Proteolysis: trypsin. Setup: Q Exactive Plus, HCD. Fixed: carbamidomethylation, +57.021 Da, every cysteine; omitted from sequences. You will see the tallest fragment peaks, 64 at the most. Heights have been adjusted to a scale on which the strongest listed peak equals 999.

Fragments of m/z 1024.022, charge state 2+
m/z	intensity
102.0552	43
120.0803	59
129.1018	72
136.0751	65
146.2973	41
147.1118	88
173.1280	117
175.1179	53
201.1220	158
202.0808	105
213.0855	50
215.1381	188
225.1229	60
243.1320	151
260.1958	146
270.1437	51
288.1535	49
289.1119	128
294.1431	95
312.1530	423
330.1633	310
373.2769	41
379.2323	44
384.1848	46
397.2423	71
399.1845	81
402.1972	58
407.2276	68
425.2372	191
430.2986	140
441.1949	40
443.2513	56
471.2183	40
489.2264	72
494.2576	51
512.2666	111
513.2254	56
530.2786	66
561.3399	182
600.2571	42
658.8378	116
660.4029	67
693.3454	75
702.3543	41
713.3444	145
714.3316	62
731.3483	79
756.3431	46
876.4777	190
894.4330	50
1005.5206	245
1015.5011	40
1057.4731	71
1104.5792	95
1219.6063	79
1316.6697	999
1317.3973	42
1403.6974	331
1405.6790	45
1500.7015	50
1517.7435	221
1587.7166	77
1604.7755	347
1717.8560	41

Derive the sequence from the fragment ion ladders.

The precursor sits at m/z 1024.022 with charge 2+, so the neutral mass is 2046.029 Da.

y ladder, starting at 19.018 for water plus a proton, read from the C-terminus:
y1 147.1118: +128.0940 = K
y2 260.1958: +113.0840 = L/I
y3 373.2769: +113.0811 = L/I
y4 430.2986: +57.0217 = G
y5 561.3399: +131.0413 = M
y6 660.4029: +99.0630 = V
y8 876.4777: +216.0748 = possibly D + T, or E + S (order not shown)
y9 1005.5206: +129.0429 = E
y10 1104.5792: +99.0586 = V
y11 1219.6063: +115.0271 = D
y12 1316.6697: +97.0634 = P
y13 1403.6974: +87.0277 = S
y14 1517.7435: +114.0461 = N
y15 1604.7755: +87.0320 = S
y16 1717.8560: +113.0805 = L/I
Delta mass, final y ion to intact peptide (MH+): 329.18 = residues not identified by this step

b ions read from the N-terminal end; the starting point is a proton (1.007):
b2 243.1320: +242.1247 = possibly E + L/I, or K + N (order not shown)
b3 330.1633: +87.0313 = S
b4 443.2513: +113.0880 = L/I
b5 530.2786: +87.0273 = S
b7 731.3483: +201.0697 = possibly N + S (order not shown)

What the steps support is [gap 242.1247]SLSNSPDVE[gap 216.0748]VMGLLK; they leave the rest open. I and L are not distinguished.

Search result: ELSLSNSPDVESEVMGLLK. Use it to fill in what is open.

242.1247: EL, 242.127 by calculation
216.0748: SE, 216.075 by calculation
Calculated mass 2046.019 Da; observed 2046.029 Da.

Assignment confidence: 0.90
Annotation: 147.11 (y1), 260.20 (y2), 373.28 (y3), 430.30 (y4), 561.34 (y5), 660.40 (y6), 876.48 (y8), 1005.52 (y9), 1104.58 (y10), 1219.61 (y11), 1316.67 (y12), 658.84 (y12++), 1403.70 (y13), 702.35 (y13++), 1517.74 (y14), 1604.78 (y15), 1717.86 (y16), 243.13 (b2), 330.16 (b3), 443.25 (b4), 530.28 (b5), 731.35 (b7), 129.10 (y1-H2O), 494.26 (y9-H2O++), 693.35 (y13-H2O++), 1500.70 (y14-NH3), 894.43 (y17-NH3++), 225.12 (b2-H2O), 312.15 (b3-H2O), 425.24 (b4-H2O), 512.27 (b5-H2O), 713.34 (b7-H2O), 714.33 (b7-NH3), 102.06 (a1), 215.14 (a2), 1015.50 (precursor-NH3++), 173.13 (LS-CO internal), 201.12 (LS internal), 202.08 (SN internal), 213.09 (PD internal), 270.14 (SLS-H2O internal), 288.15 (SLS internal), 289.11 (SNS internal), 399.18 (SPDV internal), 402.20 (SLSN internal), 441.19 (PDVE internal)